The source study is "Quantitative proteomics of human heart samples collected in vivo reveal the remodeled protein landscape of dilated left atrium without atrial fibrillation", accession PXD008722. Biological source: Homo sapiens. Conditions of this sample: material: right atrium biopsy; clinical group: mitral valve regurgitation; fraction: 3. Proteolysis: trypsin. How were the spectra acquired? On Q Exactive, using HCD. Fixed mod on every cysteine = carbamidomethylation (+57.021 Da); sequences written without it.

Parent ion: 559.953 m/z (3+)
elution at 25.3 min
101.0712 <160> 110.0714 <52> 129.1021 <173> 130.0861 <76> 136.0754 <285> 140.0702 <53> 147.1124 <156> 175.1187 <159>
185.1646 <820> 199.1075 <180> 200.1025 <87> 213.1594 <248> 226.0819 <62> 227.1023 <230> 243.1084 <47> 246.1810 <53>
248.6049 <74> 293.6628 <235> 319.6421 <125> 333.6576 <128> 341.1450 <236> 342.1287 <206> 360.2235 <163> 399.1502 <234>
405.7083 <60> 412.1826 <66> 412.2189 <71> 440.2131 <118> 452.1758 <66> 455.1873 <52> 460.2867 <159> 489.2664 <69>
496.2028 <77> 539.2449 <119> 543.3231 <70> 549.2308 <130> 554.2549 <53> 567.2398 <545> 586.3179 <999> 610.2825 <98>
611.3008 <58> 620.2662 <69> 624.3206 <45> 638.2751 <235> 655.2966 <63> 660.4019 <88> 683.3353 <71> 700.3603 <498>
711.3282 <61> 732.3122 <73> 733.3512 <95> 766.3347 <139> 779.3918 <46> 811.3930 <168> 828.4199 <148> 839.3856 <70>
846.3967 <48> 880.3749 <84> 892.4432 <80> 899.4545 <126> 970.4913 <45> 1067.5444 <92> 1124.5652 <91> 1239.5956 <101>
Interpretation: VIPEDGPAAQNPENVK
Certainty: high
Also possible: none found
Chemical formula: C72H116N20O26
Calculated monoisotopic mass: 1676.8370 Da
Explained intensity: 71%
Cleavages seen: 13 of 15
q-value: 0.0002
Neutral mass: 1676.837 Da
Order not fixed by the main ion series: V1-I2, P3-E4
Marked peaks:
| m/z | ion |
|---|---|
| 101.0712 | immonium Q |
| 129.1021 | y(1)-18 |
| 130.0861 | y(1)-17 |
| 147.1124 | y(1) |
| 185.1646 | a(2) |
| 199.1075 | PE-28 internal |
| 200.1025 | AQ internal |
| 213.1594 | b(2) |
| 227.1023 | PE internal |
| 243.1084 | QN internal |
| 246.1810 | y(2) |
| 293.6628 | y(5)^2 |
| 341.1450 | NPE internal |
| 342.1287 | PED internal |
| 360.2235 | y(3) |
| 399.1502 | PEDG internal |
| 405.7083 | y(7)-18^2 |
| 440.2131 | PENV internal |
| 455.1873 | NPEN internal |
| 489.2664 | y(4) |
| 496.2028 | PEDGP internal |
| 567.2398 | PEDGPA internal |
| 586.3179 | y(5) |
| 611.3008 | b(6) |
| 683.3353 | y(6)-17 |
| 700.3603 | y(6) |
| 733.3512 | y(14)^2 |
| 779.3918 | b(8) |
| 811.3930 | y(7)-17 |
| 828.4199 | y(7) |
| 899.4545 | y(8) |
| 970.4913 | y(9) |
| 1067.5444 | y(10) |
| 1124.5652 | y(11) |
| 1239.5956 | y(12) |